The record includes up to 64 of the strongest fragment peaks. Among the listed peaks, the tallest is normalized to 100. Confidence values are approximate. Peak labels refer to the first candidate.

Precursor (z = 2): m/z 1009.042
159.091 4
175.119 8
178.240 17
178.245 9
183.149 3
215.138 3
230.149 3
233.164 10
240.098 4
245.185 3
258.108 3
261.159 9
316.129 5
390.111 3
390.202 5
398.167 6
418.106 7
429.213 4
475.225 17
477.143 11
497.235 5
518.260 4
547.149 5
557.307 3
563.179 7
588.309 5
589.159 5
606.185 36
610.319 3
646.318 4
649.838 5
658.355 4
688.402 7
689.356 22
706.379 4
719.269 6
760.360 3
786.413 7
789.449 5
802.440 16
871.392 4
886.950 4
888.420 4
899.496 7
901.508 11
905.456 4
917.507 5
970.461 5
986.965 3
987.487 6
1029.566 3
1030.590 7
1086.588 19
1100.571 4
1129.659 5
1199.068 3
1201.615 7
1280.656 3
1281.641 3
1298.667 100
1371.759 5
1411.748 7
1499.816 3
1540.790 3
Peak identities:
245.185 → y2
688.402 → y5
789.449 → y6
917.507 → y7
1030.590 → y8
1129.659 → y9
1371.759 → y11
1499.816 → y12
261.159 → b2
390.202 → b3
518.260 → b4
646.318 → b5
760.360 → b6
888.420 → b7
987.487 → b8
1100.571 → b9
886.950 → b14^2
899.496 → y7-H2O
871.392 → b7-NH3
970.461 → b8-NH3
233.164 → a2
429.213 → WEL internal
557.307 → KWEL internal
159.091 → imm W
Best candidate: FLEQQNQVLQTKWELL
P(correct): 99%
Modifications: none; Bonds covered: 11 of 15; Neutral mass: 2016.069 Da; Residues whose order the peaks leave open: F1-L2, K12-E14

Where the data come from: This one is from Homo sapiens. Sample conditions: material: post mortem brain cortex. Protease for the digest: trypsin. Mass spectrometer: Orbitrap Fusion Lumos. Fragmentation method: HCD.